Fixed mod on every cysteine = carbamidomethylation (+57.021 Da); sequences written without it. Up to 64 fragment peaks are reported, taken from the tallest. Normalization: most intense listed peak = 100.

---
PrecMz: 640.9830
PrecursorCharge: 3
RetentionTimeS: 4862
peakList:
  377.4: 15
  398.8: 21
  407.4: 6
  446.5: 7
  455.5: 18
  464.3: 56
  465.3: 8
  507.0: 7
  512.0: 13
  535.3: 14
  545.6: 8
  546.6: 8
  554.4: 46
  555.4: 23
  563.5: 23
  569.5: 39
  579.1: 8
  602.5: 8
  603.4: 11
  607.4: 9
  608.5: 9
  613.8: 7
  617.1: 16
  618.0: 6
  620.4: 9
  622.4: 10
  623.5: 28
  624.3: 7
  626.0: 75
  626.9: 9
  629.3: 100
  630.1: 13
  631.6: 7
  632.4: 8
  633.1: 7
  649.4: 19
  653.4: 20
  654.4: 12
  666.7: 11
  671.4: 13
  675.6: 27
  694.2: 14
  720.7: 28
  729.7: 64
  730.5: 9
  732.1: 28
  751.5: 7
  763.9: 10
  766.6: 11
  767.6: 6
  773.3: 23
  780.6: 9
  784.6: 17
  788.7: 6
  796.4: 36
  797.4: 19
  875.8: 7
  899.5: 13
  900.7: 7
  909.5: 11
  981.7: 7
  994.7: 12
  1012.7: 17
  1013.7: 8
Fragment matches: {"377.4": "y3 +SDR", "464.3": "y4 +S", "535.3": "y5 +A", "649.4": "y6 +N", "796.4": "y7 +M[Oxidation]", "398.8": "y7^2", "909.5": "y8 +I", "455.5": "y8^2", "512.0": "y9^2 +L", "569.5": "y10^2 +D", "626.0": "y11^2 +I", "675.6": "y12^2 +V", "732.1": "y13^2 +L", "671.4": "b7", "784.6": "b8 +I", "899.5": "b9 +D", "1012.7": "b10 +L", "507.0": "b10^2", "563.5": "b11^2 +I", "694.2": "b13^2 +M[Oxidation]N", "729.7": "b14^2 +A", "773.3": "b15^2 +S", "632.4": "y6-NH3", "653.4": "b7-H2O", "766.6": "b8-H2O", "720.7": "b14-H2O^2", "554.4": "b11-H2O^2 or b6-H2O", "465.3": "y4 13C", "797.4": "y7 13C", "900.7": "b9 13C", "1013.7": "b10 13C"}
Peptide candidates:
* EGASNLVIDLIM[Oxidation]NASSDR, probability 0.99
Molecular formula: C78H133N23O31S; Precursor error: +0.7 ppm; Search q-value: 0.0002; Taxon: Mus musculus; Measured neutral mass: 1919.927 Da; Residues the ladder does not order: E1-N5, S16-R18

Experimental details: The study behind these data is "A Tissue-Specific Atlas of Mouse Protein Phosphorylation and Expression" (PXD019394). The sample under study is from Mus musculus. Tissue protein extracts separated by SDS-PAGE (65 µg), gel slices digested in-gel with trypsin; phosphopeptides enriched by SCX fractionation and IMAC; LC-MS/MS on LTQ-Velos-Orbitrap. Sample details: run type: fraction series; material: brain; extract: whole proteome, in-gel tryptic digest; fraction: 2. Cleaved with trypsin. MS/MS fragmentation: CID. Fragment m/z values are accurate only to about 0.5.